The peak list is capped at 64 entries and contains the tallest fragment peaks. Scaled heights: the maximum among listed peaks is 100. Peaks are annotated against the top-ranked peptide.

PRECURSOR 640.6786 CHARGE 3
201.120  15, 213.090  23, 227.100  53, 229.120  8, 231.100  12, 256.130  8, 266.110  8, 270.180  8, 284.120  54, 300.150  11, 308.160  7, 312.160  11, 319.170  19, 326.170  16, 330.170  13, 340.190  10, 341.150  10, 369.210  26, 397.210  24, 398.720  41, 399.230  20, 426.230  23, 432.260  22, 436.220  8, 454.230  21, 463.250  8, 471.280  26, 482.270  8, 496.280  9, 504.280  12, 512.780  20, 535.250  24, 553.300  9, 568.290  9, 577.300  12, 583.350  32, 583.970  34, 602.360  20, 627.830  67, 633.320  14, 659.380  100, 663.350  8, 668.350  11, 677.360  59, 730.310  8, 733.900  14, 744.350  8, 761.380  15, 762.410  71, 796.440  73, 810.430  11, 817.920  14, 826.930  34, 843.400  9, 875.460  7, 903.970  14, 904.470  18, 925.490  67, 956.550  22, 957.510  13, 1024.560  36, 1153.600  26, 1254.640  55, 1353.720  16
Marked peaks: y3 at 319.170, y4 at 432.260, y6 at 602.360, y7 at 659.380, y8 at 796.440, y8^2 at 398.720, y9 at 925.490, y9^2 at 463.250, y10 at 1024.560, y10^2 at 512.780, y11 at 1153.600, y11^2 at 577.300, y12 at 1254.640, y12^2 at 627.830, y13 at 1353.720, y13^2 at 677.360, y14^2 at 733.900, y15^2 at 762.410, y16^2 at 826.930, y17^2 at 875.460, y18^2 at 903.970, b4 at 397.210, b5 at 454.230, y11-H2O^2 at 568.290, y13-H2O^2 at 668.350, y16-H2O^2 at 817.920, b5-H2O at 436.220, a4 at 369.210, internal EV at 229.120, internal GLV at 270.180, internal PEGLV at 496.280, y18^2 isotope at 904.470
Interpretation: IGPEGLVTEVEHGGILGSR 99%
Modified residues: none; Chemical formula: C83H138N24O28; Monoisotopic mass: 1919.0112 Da; Explained intensity: 63%; Bonds covered: 15 of 18; Protein match: Pyruvate kinase PKLR (Pklr, P12928); Location: 231-249; Order not fixed by the main ion series: G14-I15, G17-R19

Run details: Species: Rattus norvegicus. The study compares the hepatotoxicity of 3-n-butylphthalide and its major metabolites in primary human and rat hepatocytes, and maps covalent protein adducts formed by the reactive metabolite 3-OH-NBP. It also tests whether glutathione or N-acetylcysteine reduces these adducts. The single deposited run appears to be a control sample from rat hepatocytes. Digested with trypsin. Mass spectrometer: Q Exactive HF-X.